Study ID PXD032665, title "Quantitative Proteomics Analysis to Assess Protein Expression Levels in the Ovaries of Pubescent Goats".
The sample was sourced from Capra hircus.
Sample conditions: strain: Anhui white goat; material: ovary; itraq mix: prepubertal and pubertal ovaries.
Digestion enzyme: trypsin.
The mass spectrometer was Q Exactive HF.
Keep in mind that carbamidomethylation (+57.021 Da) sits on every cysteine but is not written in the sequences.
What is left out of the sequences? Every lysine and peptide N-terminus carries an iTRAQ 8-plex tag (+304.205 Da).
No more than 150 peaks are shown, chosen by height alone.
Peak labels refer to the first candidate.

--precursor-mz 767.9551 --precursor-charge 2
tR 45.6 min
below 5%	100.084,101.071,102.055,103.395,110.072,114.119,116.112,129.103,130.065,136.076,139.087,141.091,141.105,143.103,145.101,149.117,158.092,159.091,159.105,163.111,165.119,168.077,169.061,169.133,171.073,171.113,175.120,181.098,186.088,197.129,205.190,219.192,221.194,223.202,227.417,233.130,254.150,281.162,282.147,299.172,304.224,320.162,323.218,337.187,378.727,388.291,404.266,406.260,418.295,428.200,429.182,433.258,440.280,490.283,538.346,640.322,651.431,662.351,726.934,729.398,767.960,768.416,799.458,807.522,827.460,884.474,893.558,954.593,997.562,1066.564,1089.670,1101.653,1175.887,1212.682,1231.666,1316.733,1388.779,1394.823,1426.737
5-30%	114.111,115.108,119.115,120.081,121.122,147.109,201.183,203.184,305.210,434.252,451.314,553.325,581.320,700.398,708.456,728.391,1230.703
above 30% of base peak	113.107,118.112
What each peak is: imm E 102.055; reporter 113.107; reporter 114.111; reporter 114.119; reporter 115.108; reporter 116.112; reporter 118.112; reporter 119.115; reporter 121.122; cleaved tag 305.210; y5^2 404.266; a1 406.260; b1 434.252; y1 451.314; y2 538.346; a2 553.325; b2 581.320; y3 651.431; a3 700.398; y4 708.456; b3 728.391; b3 13C 729.398; precursor^2 767.960; a4 799.458; y5 807.522; b4 827.460; b5 884.474; y6 954.593; b6 997.562; b7-18 1066.564; y7 1101.653
Peptide matches:
1. EFFVGLSK	very strong
PTMs: only the fixed ones; Elemental formula: C59[13C]14H115N15[15N]2O18; Measured neutral mass: 1533.896 Da; Stretches of unproven order: none